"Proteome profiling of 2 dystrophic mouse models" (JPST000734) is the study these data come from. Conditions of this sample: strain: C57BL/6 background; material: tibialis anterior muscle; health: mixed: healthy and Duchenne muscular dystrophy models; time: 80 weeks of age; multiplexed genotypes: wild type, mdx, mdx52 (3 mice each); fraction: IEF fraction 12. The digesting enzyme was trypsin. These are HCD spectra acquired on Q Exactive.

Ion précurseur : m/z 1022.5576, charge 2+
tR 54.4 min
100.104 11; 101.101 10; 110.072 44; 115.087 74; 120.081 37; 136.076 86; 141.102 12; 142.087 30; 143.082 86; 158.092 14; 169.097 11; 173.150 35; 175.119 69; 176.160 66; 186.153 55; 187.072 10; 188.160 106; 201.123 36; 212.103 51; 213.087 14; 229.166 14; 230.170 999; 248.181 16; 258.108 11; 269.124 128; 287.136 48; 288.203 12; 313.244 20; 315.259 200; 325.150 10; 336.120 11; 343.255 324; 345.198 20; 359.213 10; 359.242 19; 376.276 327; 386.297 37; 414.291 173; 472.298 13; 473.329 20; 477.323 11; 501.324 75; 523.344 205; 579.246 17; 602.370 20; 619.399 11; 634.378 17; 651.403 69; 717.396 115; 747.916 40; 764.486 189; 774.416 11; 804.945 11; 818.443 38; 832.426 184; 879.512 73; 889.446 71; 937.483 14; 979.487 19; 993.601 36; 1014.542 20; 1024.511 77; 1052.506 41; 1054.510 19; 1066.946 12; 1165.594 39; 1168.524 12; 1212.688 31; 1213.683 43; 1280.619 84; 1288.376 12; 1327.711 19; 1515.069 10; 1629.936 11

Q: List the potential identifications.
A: (tmt)-LASTDDGYIDLQFK(tmt)
Estimated confidence: near certain, 99%

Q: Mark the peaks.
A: 376.276 (y1 +K(tmt)); 523.344 (y2 +F); 651.403 (y3 +Q); 764.486 (y4 +L); 879.512 (y5 +D); 1212.688 (y8 +GYI); 1327.711 (y9 +D); 343.255 (b1 +(tmt)-L); 414.291 (b2 +A); 501.324 (b3 +S); 602.370 (b4 +T); 717.396 (b5 +D); 832.426 (b6 +D); 889.446 (b7 +G); 1052.506 (b8 +Y); 1165.594 (b9 +I); 1280.619 (b10 +D); 634.378 (y3-NH3); 315.259 (a1); 386.297 (a2); 473.329 (a3); 1024.511 (a8); 336.120 (int. DGY); 120.081 (imm. F); 136.076 (imm. Y); 230.170 (whole tag); 1213.683 (y8 iso1)

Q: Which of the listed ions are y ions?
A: y1, y2, y3, y4, y5, y8 and y9.

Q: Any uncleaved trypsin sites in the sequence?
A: No site was missed.

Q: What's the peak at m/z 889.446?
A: m/z 889.446 is b7: the first 7 residues (LASTDDG), charge 1+.

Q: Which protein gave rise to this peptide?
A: Transmembrane protein 230 (Tmem230, Q8CIB6), residues 22 to 35.